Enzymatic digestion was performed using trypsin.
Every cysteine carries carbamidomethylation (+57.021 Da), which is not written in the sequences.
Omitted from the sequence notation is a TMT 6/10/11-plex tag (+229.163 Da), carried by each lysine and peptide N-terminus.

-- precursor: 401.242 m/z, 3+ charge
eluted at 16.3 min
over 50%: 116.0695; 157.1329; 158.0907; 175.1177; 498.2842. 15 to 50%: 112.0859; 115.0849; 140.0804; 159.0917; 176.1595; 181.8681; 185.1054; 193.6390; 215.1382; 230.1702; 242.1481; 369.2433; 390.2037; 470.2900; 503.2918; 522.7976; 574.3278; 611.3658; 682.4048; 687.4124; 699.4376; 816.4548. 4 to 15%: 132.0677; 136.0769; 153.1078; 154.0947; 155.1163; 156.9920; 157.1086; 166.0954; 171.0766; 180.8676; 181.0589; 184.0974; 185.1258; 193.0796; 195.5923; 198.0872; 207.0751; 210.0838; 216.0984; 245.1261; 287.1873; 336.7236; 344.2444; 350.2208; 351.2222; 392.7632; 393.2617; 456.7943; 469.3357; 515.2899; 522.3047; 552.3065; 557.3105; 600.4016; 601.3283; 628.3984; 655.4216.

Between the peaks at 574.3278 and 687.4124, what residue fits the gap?
Between the peaks lies a gap of 113.0846, matching leucine or isoleucine (L/I), for which the residue mass is 113.0841.

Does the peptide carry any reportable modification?
No, none to report.

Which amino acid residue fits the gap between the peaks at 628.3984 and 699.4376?
The residue mass of alanine (A) is 71.0371, which matches the gap of 71.0392.

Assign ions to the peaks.
y1+ +R at 175.12 | y3+ +QS at 390.20 | y4+ +I at 503.29 | y5+ +A at 574.33 | y6+ +L at 687.41 | y7+ +E at 816.45 | b1++ +R at 193.64 | b3+ +EL at 628.40 | b4+ +A at 699.44 | b4++ at 350.22 | y1-H2O+ at 157.11 | y1-NH3+ at 158.09 | y2-NH3+ at 245.13 | y5-NH3+ at 557.31 | b2-NH3+ at 498.28 | b3-NH3+ at 611.37 | b4-NH3+ at 682.40 | a3+ at 600.40 | internal-LA-CO at 157.13 | internal-LA at 185.13 | internal-QS-H2O at 198.09 | internal-QS at 216.10 | internal-IQ at 242.15 | immonium R-NH3 at 112.09 | intact tag at 230.17

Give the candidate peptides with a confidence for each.
  RELAIQSR (99%)